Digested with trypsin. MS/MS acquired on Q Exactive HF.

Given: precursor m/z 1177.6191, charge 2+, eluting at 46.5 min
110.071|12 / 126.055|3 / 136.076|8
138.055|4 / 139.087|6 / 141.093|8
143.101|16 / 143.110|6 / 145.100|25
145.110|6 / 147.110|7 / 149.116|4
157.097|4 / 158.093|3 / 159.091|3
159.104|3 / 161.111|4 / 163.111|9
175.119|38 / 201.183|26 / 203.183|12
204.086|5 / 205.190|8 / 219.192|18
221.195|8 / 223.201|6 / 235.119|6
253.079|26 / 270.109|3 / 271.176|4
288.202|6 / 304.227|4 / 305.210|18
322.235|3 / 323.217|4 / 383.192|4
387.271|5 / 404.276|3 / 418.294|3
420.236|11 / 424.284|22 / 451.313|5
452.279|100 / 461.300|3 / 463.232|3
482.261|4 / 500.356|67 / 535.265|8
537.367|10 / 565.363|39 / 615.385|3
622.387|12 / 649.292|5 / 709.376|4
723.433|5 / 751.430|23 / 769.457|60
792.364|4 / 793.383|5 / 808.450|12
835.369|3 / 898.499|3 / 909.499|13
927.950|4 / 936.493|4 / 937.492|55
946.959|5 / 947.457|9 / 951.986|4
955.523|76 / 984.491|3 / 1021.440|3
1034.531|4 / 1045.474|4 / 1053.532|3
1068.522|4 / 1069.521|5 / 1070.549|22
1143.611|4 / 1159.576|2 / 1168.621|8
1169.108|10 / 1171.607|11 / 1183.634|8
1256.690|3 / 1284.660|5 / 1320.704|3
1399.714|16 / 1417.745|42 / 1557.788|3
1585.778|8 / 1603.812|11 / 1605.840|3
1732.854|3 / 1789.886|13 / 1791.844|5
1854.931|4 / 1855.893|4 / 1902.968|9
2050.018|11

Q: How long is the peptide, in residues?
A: 19 residues in total.

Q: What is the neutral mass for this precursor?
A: Mass (neutral) 2353.224 Da, computed as (m/z − 1.00728) × 2.

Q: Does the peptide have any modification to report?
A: Yes, the peptide is modified: an iTRAQ 8-plex tag on the N-terminus.

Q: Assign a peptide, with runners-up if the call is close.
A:
1. (itraq8)-FIGEGEPHIDGEPGDLVIR [99%]

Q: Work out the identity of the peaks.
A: {"y1": 175.119, "y2": 288.202, "y3": 387.271, "y4": 500.356, "y5": 615.385, "y7": 769.457, "y8": 898.499, "y9": 955.523, "y10": 1070.549, "y11": 1183.634, "y12": 1320.704, "y13": 1417.745, "y13 2+": 709.376, "y15": 1603.812, "y16": 1732.854, "y17": 1789.886, "y18": 1902.968, "y18 2+": 951.986, "b1": 452.279, "b2": 565.363, "b3": 622.387, "b4": 751.430, "b5": 808.450, "b6": 937.492, "b8": 1171.607, "b10": 1399.714, "b12": 1585.778, "b15 2+": 927.950, "b16 2+": 984.491, "y1-NH3": 158.093, "y2-NH3": 271.176, "y10-NH3": 1053.532, "a1": 424.284, "a2": 537.367, "a4": 723.433, "a6": 909.499, "a8": 1143.611, "a12": 1557.788, "parent-H2O 2+": 1168.621, "parent-NH3 2+": 1169.108, "internal PH": 235.119, "internal PGD": 270.109, "internal PGDL": 383.192, "internal PHID": 463.232, "internal PGDLV": 482.261, "internal PHIDGE": 649.292, "Imm-H": 110.071}

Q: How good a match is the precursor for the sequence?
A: Expected m/z 1177.6183; deviation +0.7 ppm.

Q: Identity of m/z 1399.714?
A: Identity of m/z 1399.714: b10 - the first 10 residues (FIGEGEPHID), charge 1+.

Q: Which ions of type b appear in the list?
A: b1, b2, b3, b4, b5, b6, b8, b10, b12, b15 and b16.